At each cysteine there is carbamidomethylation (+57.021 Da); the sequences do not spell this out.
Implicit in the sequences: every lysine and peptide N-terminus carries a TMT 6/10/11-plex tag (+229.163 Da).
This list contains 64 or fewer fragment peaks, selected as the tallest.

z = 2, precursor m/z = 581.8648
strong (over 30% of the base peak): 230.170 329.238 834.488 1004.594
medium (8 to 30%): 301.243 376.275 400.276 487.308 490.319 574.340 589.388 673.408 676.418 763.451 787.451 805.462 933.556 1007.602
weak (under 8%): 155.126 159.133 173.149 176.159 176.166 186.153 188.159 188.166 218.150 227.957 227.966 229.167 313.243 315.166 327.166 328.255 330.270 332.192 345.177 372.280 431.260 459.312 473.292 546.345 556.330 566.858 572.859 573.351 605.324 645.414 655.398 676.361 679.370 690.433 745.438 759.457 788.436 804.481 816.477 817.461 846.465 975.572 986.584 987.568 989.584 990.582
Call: VASSVNK
Match probability: 0.99
Runners-up: nothing close
Calculated mass: 1161.7123 Da
Bond coverage: 6 of 6
Protein match: RE59605p (TwdlN, Q8IGM9)
Protein positions: 168-174
Peak identities: 230.170 tag ion | 834.488 y6 | 329.238 b1 | 301.243 a1 | 574.340 b4 | 490.319 y2 | 763.451 y5 | 400.276 b2 | 376.275 y1 | 487.308 b3 | 673.408 b5 | 787.451 b6 | 676.418 y4 | 589.388 y3 | 645.414 a5 | 556.330 b4-H2O | 372.280 a2 | 655.398 b5-H2O | 572.859 parent-H2O++ | 546.345 a4 | 573.351 parent-NH3++ | 459.312 a3 | 473.292 y2-NH3 | 759.457 a6 | 817.461 y6-NH3 | 745.438 y5-H2O | 345.177 int. ASSV | 816.477 y6-H2O

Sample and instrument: Organism(s): Drosophila melanogaster. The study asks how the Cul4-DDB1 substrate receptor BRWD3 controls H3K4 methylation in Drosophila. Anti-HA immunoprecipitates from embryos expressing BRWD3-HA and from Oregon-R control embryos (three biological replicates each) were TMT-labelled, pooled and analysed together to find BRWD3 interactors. The sample: material: embryos; time: 18-24 h after egg laying; extract: anti-HA immunoprecipitation; mixed conditions: BRWD3-HA IP and Oregon-R control IP, 3 replicates each. The peptides result from digestion with trypsin. Spectra were recorded on Orbitrap Fusion using HCD fragmentation.